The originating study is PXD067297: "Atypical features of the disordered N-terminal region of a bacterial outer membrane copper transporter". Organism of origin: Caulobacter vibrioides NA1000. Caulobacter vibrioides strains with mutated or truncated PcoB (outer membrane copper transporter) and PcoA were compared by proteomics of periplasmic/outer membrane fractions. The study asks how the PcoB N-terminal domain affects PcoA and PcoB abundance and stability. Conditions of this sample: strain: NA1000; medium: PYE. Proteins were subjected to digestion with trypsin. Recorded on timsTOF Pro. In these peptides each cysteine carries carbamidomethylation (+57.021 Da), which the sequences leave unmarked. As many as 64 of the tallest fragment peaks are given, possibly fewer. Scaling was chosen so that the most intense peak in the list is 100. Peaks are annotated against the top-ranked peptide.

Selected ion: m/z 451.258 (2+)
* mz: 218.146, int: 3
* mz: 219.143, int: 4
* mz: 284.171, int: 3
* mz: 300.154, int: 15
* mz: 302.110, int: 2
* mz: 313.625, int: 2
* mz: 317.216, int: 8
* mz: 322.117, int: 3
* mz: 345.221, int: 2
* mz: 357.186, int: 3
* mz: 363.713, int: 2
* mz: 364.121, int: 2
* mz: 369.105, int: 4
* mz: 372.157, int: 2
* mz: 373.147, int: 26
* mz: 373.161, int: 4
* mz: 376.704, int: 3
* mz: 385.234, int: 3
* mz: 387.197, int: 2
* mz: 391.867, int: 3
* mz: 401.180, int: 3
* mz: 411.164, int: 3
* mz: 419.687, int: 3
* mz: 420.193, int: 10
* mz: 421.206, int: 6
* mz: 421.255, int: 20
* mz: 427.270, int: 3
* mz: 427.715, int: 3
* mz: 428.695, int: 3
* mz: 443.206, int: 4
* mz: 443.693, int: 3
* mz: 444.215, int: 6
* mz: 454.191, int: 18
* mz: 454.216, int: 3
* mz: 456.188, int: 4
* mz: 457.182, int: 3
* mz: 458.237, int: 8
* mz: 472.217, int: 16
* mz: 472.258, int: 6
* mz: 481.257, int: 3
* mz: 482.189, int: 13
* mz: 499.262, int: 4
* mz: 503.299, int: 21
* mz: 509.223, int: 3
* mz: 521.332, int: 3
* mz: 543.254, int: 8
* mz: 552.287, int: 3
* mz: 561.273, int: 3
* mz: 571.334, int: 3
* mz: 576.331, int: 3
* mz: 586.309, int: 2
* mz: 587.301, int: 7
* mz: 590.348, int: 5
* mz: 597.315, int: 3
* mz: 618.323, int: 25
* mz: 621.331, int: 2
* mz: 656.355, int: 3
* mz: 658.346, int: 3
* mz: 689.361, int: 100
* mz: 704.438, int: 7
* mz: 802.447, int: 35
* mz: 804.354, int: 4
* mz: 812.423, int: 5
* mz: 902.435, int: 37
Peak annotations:
mz,ion
218.146,y2
317.216,y3
503.299,y4
618.323,y5
689.361,y6
802.447,y7
300.154,LAD internal
373.147,ADW internal
401.180,DWV internal
472.217,ADWV internal
Candidate: VLADWVAK
Chance of being right: 99%
Modifications: none; Formula: C43H68N10O11; Explained intensity: 48%; Backbone bonds with an ion: 6 of 7; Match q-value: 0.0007; From protein: phosphoserine transaminase (CCNA_03323, A0A0H3CCZ2); Position in protein: 289-296; Taxon: Caulobacter vibrioides; Precursor neutral mass: 900.501 Da